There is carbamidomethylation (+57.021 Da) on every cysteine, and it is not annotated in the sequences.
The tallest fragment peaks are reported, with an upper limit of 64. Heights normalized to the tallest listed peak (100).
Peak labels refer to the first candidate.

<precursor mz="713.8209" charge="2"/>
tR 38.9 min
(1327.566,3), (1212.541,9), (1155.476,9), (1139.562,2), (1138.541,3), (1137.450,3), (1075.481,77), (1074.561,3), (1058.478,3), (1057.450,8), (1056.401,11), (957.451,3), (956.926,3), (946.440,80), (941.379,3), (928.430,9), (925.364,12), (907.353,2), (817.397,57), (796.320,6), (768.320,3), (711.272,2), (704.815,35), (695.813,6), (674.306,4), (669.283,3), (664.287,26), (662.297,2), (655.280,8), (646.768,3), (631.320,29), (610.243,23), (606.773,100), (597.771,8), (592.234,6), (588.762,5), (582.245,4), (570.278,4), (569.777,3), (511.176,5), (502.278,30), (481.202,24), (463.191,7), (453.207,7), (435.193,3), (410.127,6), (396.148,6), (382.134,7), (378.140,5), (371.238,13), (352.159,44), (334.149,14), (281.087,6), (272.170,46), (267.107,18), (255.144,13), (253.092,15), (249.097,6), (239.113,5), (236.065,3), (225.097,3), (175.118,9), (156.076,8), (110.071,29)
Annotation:
606.773: y9++
946.440: y7
1075.481: y8
817.397: y6
272.170: y2
352.159: b3
704.815: precursor-H2O++
502.278: y4
110.071: H immonium
631.320: y5
664.287: y10++
481.202: b4
610.243: b5
267.107: internal HE
253.092: internal DH
334.149: b3-H2O
371.238: y3
255.144: y2-NH3
925.364: b7
1056.401: b8
1155.476: b9
175.118: y1
1212.541: y9
928.430: y7-H2O
597.771: y9-H2O++
655.280: y10-H2O++
453.207: a4
382.134: internal DHE
796.320: b6
592.234: b5-H2O
249.097: internal HE-H2O
396.148: internal HEE
239.113: internal HE-CO
511.176: internal DHEE
378.140: internal HEE-H2O
582.245: a5
225.097: internal DH-CO
1327.566: y10
1137.450: b9-H2O
907.353: b7-H2O
Possible sequences:
- VDHEEWEMVPR	0.99
Modifications: none; Molecular formula: C62H91N17O20S; Mass error: -5.2 ppm; Matched intensity: 89%; Precursor neutral mass: 1425.627 Da; Order taken from the database: none

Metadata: organism=Homo sapiens. The proteins had been digested by trypsin. Method used for fragmentation: HCD.